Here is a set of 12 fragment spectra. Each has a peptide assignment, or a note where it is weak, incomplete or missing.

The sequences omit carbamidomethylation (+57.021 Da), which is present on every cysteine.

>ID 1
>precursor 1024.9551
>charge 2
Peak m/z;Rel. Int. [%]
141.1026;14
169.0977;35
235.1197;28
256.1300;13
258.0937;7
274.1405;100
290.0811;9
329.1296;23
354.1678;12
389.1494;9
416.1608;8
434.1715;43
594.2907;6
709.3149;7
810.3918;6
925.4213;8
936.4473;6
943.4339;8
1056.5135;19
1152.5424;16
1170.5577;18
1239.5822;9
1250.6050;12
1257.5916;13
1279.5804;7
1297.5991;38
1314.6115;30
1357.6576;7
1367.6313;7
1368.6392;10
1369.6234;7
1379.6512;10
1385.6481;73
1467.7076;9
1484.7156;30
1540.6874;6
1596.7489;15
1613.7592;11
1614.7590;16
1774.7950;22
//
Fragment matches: b(2) at 235.1197 | b(9) at 1056.5135 | b(10) at 1170.5577 | b(10)-18 at 1152.5424 | b(11) at 1257.5916 | b(3)-18 at 354.1678 | b(11)-18 at 1239.5822 | b(8)-18 at 925.4213 | b(8) at 943.4339 | b(7)-18 at 810.3918
Candidate: HPHDIIDDINSWCSGVPS
Probability: 0.90
Modified residues: only the fixed ones | Chemical formula: C88H129N25O30S | Monoisotopic mass: 2047.9058 Da | Mass error: -4.9 ppm | Bond coverage: 5 of 17 | Precursor neutral mass: 2047.896 Da

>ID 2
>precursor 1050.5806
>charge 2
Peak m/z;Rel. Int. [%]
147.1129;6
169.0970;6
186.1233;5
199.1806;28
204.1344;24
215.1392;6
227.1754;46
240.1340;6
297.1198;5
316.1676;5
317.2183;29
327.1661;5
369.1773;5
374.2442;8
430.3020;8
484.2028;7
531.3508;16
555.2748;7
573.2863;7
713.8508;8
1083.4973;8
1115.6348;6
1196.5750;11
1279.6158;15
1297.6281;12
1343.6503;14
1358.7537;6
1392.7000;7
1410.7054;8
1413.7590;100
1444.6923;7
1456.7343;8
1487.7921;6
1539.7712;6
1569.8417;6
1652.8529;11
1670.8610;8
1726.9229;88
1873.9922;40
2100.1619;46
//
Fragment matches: y(16) at 1726.9229 | b(2) at 227.1754 | precursor at 2100.1619 | y(17) at 1873.9922 | y(3) at 317.2183 | a(2) at 199.1806 | y(2) at 204.1344 | y(5) at 531.3508 | b(12) at 1343.6503 | b(15)-18 at 1652.8529 | y(4) at 430.3020 | b(3) at 374.2442 | b(13) at 1456.7343 | b(15) at 1670.8610 | int. PAAED at 484.2028 | int. PAA at 240.1340 | y(12) at 1358.7537 | y(1) at 147.1129 | int. PA at 169.0970 | int. IT at 215.1392 | y(10) at 1115.6348 | y(13) at 1487.7921 | y(2)-18 at 186.1233 | int. PAAE at 369.1773 | int. FPA at 316.1676
Candidate: IIFPAAEDKDQDLITIIGK
Probability: 0.99
Modified residues: none | Chemical formula: C96H158N22O30 | Monoisotopic mass: 2099.1514 Da | Mass error: -2.3 ppm | Bond coverage: 12 of 18 | Precursor neutral mass: 2099.147 Da

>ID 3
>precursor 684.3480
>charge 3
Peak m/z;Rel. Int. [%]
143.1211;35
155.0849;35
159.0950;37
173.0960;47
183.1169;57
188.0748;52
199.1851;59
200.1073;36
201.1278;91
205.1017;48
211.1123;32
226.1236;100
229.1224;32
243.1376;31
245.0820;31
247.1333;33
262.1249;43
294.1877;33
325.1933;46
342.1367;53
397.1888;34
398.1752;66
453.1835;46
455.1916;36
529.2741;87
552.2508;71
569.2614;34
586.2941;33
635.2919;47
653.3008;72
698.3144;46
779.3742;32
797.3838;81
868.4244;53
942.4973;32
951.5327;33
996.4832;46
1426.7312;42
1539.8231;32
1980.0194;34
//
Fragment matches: y(8) at 868.4244 | y(9) at 996.4832 | b(13) at 1426.7312 | b(14) at 1539.8231 | b(2) at 243.1376
Candidate: ELEQKGQELQGSVISYDK
Probability: 0.90
Modified residues: none | Chemical formula: C88H143N23O33 | Monoisotopic mass: 2050.0219 Da | Mass error: +0.1 ppm | Bond coverage: 5 of 17 | Precursor neutral mass: 2050.022 Da

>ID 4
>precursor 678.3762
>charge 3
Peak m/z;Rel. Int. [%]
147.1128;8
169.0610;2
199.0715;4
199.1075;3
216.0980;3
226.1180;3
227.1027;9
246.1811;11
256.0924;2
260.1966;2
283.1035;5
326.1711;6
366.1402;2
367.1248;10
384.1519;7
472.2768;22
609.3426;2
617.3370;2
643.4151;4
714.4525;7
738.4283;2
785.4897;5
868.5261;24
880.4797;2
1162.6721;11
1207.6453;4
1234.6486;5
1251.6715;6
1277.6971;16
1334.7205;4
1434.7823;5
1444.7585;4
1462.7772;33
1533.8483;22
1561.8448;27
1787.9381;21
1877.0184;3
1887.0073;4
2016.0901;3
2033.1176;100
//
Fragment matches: precursor at 2033.1176 | b(13) at 1462.7772 | b(14) at 1561.8448 | y(4) at 472.2768 | a(14) at 1533.8483 | b(16) at 1787.9381 | b(11) at 1277.6971 | y(2) at 246.1811 | b(10) at 1162.6721 | y(1) at 147.1128 | int. VPE at 326.1711 | a(13) at 1434.7823 | b(17) at 1887.0073 | b(13)-18 at 1444.7585 | b(12) at 1334.7205 | y(17) at 1877.0184
Candidate: RPLRPQVVTDDGQVPEVK
Probability: 0.90
Modified residues: none | Chemical formula: C88H149N27O28 | Monoisotopic mass: 2032.1065 Da | Mass error: +0.1 ppm | Bond coverage: 8 of 17 | Precursor neutral mass: 2032.107 Da

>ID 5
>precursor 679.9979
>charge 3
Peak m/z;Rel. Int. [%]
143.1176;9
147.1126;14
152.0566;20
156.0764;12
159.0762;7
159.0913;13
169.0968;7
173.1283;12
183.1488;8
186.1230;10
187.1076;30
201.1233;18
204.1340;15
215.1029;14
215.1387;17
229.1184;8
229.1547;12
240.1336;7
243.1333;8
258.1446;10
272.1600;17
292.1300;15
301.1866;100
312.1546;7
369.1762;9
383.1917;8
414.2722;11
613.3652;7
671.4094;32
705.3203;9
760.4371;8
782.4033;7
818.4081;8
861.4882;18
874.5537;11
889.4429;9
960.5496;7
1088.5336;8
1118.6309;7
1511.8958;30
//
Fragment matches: y(3) at 301.1866 | y(7) at 671.4094 | a(2) at 187.1076 | y(2) at 204.1340 | y(1) at 147.1126 | b(2) at 215.1029 | y(4) at 414.2722 | int. TVG at 258.1446 | y(2)-18 at 186.1230 | int. TVG-18 at 240.1336
Candidate: DVYQGSEVECTVGSLLPGK
Probability: 0.90
Modified residues: only the fixed ones | Chemical formula: C87H140N22O32S | Monoisotopic mass: 2036.9725 Da | Mass error: -0.3 ppm | Bond coverage: 6 of 18 | Precursor neutral mass: 2036.972 Da

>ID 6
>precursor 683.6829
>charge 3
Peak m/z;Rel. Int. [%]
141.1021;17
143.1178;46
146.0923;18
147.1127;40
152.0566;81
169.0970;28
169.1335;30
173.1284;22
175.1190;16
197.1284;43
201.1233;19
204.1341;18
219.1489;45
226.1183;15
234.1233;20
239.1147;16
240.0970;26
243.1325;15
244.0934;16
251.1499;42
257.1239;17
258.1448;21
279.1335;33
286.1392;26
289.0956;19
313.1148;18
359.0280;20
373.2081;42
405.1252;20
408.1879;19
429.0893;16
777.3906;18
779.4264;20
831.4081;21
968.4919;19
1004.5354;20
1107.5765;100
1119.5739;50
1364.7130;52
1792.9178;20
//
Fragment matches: y(11) at 1107.5765 | y(13)-18 at 1364.7130 | y(1) at 147.1127 | int. STP at 286.1392 | b(2)-17 at 240.0970 | y(17) at 1792.9178 | b(4)-17 at 408.1879 | b(7)-18 at 777.3906 | b(2) at 257.1239 | b(2)-18 at 239.1147
Candidate: QQPALEQFPEAAAHSTPVK
Probability: 0.60
Precursor neutral mass: 2048.027 Da

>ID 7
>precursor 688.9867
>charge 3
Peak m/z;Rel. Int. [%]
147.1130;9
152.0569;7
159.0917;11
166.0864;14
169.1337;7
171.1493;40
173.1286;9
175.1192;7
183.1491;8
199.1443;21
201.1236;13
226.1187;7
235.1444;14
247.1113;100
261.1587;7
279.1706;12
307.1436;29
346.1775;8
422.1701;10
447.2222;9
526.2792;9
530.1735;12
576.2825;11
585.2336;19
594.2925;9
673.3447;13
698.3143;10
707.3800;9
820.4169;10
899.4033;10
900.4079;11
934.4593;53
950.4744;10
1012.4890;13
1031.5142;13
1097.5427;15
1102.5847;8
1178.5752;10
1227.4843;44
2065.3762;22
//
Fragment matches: y(10) at 1227.4843 | y(2) at 307.1436 | y(4) at 585.2336 | b(2) at 201.1236 | int. PSDDD at 530.1735 | y(3) at 422.1701 | y(5) at 698.3143 | y(1) at 147.1130 | b(6)-18 at 707.3800 | a(2) at 173.1286 | b(3)-18 at 346.1775
Candidate: LSYLTFIPSDDDIYDCK
Probability: 0.90
Modified residues: only the fixed ones | Chemical formula: C93H137N19O32S | Monoisotopic mass: 2063.9398 Da | Mass error: -0.7 ppm | Bond coverage: 7 of 16 | Precursor neutral mass: 2063.938 Da

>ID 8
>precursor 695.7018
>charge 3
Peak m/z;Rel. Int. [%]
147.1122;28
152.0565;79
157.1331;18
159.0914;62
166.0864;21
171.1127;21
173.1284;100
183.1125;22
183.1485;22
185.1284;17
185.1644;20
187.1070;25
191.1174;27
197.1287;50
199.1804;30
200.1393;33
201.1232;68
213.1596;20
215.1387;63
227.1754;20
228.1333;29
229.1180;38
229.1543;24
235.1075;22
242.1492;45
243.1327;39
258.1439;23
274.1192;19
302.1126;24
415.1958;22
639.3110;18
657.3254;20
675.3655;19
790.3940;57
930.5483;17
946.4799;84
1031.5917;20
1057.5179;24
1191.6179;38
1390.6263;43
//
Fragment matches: y(9) at 946.4799 | a(2) at 215.1387 | immonium W at 159.0914 | y(7) at 790.3940 | b(2) at 243.1327 | y(1) at 147.1122 | y(10)-17 at 1057.5179 | y(2)-18 at 258.1439 | int. IDW at 415.1958 | b(5) at 657.3254 | y(6) at 675.3655 | b(5)-18 at 639.3110
Candidate: ELIDWLQLQGVDANTIEK
Probability: 0.90
Modified residues: none | Chemical formula: C93H149N23O31 | Monoisotopic mass: 2084.0790 Da | Mass error: +2.2 ppm | Bond coverage: 6 of 17 | Precursor neutral mass: 2084.084 Da

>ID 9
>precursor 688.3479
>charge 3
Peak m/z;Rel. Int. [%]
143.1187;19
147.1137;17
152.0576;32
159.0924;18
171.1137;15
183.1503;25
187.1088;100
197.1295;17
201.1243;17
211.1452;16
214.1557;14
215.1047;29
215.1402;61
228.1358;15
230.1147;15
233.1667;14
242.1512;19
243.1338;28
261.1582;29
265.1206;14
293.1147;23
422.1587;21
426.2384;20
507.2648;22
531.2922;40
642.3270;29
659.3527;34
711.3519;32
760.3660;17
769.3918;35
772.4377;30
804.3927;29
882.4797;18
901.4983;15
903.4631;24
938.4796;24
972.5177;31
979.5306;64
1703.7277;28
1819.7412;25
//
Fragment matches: a(2) at 187.1088 | y(5) at 531.2922 | y(6) at 659.3527 | y(9) at 972.5177 | y(7) at 772.4377 | y(2) at 261.1582 | b(2) at 215.1047 | y(6)-17 at 642.3270 | int. YEE at 422.1587 | y(1) at 147.1137
Candidate: DVYEELLTQAEIQGNVNK
Probability: 0.90
Modified residues: none | Chemical formula: C89H143N23O33 | Monoisotopic mass: 2062.0219 Da | Mass error: +0.0 ppm | Bond coverage: 7 of 17 | Precursor neutral mass: 2062.022 Da

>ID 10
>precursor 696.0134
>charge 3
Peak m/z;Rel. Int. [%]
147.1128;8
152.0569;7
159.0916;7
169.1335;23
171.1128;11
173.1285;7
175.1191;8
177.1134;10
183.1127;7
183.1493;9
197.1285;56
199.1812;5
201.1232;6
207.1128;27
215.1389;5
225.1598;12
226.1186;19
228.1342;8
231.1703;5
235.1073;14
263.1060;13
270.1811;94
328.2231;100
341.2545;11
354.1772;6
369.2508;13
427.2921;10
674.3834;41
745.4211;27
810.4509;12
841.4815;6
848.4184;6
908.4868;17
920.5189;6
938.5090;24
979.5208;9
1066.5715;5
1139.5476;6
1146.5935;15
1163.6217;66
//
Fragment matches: y(7) at 674.3834 | y(8) at 745.4211 | a(2) at 207.1128 | y(9) at 908.4868 | b(2) at 235.1073 | y(3)-18 at 341.2545 | y(10) at 979.5208 | y(1) at 147.1128 | b(8) at 848.4184 | y(11) at 1139.5476
Candidate: SFANTLVDVCAYAGSGNVLK
Probability: 0.90
Modified residues: only the fixed ones | Chemical formula: C91H144N24O30S | Monoisotopic mass: 2085.0201 Da | Mass error: -0.8 ppm | Bond coverage: 8 of 19 | Precursor neutral mass: 2085.018 Da

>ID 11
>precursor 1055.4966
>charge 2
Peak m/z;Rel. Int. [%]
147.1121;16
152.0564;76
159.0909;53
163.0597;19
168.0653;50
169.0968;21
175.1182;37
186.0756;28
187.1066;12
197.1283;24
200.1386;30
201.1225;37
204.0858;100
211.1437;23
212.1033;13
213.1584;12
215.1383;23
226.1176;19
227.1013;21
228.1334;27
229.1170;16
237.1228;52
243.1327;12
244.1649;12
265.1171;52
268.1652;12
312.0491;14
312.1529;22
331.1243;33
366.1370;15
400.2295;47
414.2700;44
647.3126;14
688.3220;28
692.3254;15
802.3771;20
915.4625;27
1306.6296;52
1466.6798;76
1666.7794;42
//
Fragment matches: y(11) at 1466.6798 | y(10) at 1306.6296 | y(3) at 400.2295 | y(13) at 1666.7794 | y(1) at 175.1182 | b(3) at 331.1243 | y(7) at 915.4625 | y(6) at 802.3771
Candidate: SDQLSLCYDILECLPQR
Probability: 0.99
Modified residues: only the fixed ones | Chemical formula: C89H144N24O31S2 | Monoisotopic mass: 2108.9871 Da | Mass error: -4.0 ppm | Bond coverage: 8 of 16 | Precursor neutral mass: 2108.979 Da

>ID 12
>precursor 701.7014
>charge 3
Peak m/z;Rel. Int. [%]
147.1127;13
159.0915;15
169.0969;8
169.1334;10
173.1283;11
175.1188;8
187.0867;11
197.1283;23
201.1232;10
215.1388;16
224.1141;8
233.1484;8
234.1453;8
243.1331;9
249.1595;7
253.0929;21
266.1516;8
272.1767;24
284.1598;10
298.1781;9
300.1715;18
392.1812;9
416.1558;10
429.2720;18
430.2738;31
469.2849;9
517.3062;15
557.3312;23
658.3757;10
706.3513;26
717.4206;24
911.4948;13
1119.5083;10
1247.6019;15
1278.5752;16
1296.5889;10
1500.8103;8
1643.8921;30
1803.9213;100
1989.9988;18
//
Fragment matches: y(15) at 1803.9213 | y(14) at 1643.8921 | a(2) at 272.1767 | y(5) at 557.3312 | y(16) at 1989.9988 | b(2) at 300.1715 | immonium W at 159.0915 | y(1) at 147.1127
Candidate: LWCGCFRPELVKPALEK
Probability: 0.90
Modified residues: only the fixed ones | Chemical formula: C96H151N25O24S2 | Monoisotopic mass: 2102.0805 Da | Mass error: +0.9 ppm | Bond coverage: 5 of 16 | Precursor neutral mass: 2102.082 Da

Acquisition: The sample originates from Mus musculus. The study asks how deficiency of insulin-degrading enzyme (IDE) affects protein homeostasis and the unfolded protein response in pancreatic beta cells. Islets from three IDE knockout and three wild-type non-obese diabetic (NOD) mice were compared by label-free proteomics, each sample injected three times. Proteolysis: trypsin. Source instrument: timsTOF. The peak lists were processed by MaxQuant, which moves fragments of known charge to their 1+ m/z.